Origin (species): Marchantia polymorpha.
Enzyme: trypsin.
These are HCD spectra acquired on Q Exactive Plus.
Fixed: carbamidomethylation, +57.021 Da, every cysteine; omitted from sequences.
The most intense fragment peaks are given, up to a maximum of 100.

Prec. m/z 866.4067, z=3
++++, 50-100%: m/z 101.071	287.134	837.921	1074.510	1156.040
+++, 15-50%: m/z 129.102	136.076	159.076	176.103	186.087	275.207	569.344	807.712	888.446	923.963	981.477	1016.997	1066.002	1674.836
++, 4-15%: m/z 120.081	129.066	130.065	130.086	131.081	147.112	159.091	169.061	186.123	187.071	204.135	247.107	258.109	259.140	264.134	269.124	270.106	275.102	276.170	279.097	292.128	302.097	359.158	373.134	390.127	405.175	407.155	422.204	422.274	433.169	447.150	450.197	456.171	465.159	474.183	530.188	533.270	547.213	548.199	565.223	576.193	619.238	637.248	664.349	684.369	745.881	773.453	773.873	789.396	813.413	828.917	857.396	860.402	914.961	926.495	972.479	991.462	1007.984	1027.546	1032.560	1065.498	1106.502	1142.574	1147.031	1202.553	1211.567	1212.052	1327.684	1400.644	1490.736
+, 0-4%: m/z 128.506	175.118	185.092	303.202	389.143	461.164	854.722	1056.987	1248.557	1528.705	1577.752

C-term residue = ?
Lysine, symbol K.

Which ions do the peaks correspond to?
immonium Q (101.07), y14++ (837.92), b3 (287.13), y20++ (1156.04), y19++ (1074.51), y18++ (1017.00), y1-H2O (129.10), b2 (159.08), y17++ (981.48), y16++ (923.96), y14 (1674.84), y15++ (888.45), internal GQ (186.09), y4 (569.34), y2 (275.21), immonium Y (136.08), y19-NH3++ (1066.00), b4 (450.20), y9 (1142.57), y1 (147.11), a2 (131.08), y11 (1327.68), immonium F (120.08), y8 (1027.55), a3 (259.14), y19-H2O++ (1065.50), y20-H2O++ (1147.03), internal QY-CO (264.13), y5 (684.37), internal FK (276.17), a4 (422.20), b5 (565.22), internal PSYG (405.18), y14-H2O++ (828.92), b6-NH3 (619.24), b5-H2O (547.21), precursor-H2O+++ (860.40), internal DADA (373.13), y12++ (745.88), internal DAD (302.10), b3-H2O (269.12), internal YDAD (465.16), internal DA (187.07), y6 (813.41), b5-NH3 (548.20), y3 (422.27), y16-H2O++ (914.96), y13++ (789.40), y21-NH3++ (1211.57), y11++ (664.35), y1-NH3 (130.09), internal GK (186.12), y7 (926.50), y18-H2O++ (1007.98), b4-NH3 (433.17), internal ADAT (359.16), internal QYD (407.16), internal QY (292.13), internal YD (279.10), y17-H2O++ (972.48), b3-NH3 (270.11), internal ADA (258.11), internal PSYGK (533.27), internal PS (185.09)

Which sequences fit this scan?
{"TGQYDADATPSYGKDTLEDFFKK": 0.99}

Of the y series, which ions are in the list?
y1, y2, y3, y4, y5, y6, y7, y8, y9, y11, y12, y13, y14, y15, y16, y17, y18, y19 and y20.

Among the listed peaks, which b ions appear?
b2, b3, b4 and b5.

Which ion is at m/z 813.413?
m/z 813.413 = y6; the last 6 residues (EDFFKK), charge 1+.